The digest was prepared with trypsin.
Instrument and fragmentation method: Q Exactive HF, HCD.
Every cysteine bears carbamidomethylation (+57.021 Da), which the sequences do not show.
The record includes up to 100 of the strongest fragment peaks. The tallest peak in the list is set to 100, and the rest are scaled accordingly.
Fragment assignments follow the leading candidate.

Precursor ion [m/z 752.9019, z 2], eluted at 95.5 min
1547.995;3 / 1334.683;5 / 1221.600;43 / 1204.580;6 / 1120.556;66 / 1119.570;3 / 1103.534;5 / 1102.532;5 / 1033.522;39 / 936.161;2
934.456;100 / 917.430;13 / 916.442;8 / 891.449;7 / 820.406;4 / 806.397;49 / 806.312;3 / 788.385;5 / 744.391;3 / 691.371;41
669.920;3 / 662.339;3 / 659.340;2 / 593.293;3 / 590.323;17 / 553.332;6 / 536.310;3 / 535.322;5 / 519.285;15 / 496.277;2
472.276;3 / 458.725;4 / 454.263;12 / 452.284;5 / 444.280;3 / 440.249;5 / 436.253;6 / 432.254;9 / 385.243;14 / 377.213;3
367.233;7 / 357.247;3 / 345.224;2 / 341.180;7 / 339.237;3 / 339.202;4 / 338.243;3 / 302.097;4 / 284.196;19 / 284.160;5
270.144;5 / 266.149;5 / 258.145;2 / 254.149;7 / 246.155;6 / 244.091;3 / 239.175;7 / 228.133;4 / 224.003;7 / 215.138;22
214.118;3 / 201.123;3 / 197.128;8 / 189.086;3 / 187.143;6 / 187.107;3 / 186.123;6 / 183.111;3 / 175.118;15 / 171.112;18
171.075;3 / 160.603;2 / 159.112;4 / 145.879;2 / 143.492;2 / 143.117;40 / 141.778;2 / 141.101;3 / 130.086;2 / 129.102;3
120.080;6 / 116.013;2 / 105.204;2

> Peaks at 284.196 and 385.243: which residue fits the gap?
The gap equals 101.047 and corresponds to threonine (T), which has a residue mass of 101.048.

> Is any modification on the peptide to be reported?
No, there is none to report.

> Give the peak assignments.
mz,ion
175.118,y1 +R
246.155,y2 +A
345.224,y3 +V
432.254,y4 +S
519.285,y5 +S
590.323,y6 +A
691.371,y7 +T
806.397,y8 +D
934.456,y9 +Q
1033.522,y10 +V
1120.556,y11 +S
1221.600,y12 +T
1334.683,y13 +L
171.112,b2 +GL
284.196,b3 +L
385.243,b4 +T
472.276,b5 +S
788.385,y8-18
916.442,y9-18
917.430,y9-17
458.725,y9-18^2+
1103.534,y11-17
1204.580,y12-17
659.340,y13-17^2+
367.233,b4-18
454.263,b5-18
553.332,b6-18
143.117,a2
357.247,a4
444.280,a5
744.391,parent-17^2+
159.112,internal SV-28
171.075,internal TS-18
187.107,internal SV
187.143,internal LT-28
189.086,internal TS
197.128,internal LT-18
215.138,internal LT
228.133,internal VQ
244.091,internal QD
258.145,internal SVA

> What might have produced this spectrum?
- GLLTSVQDTASSVAR (prob. 99%)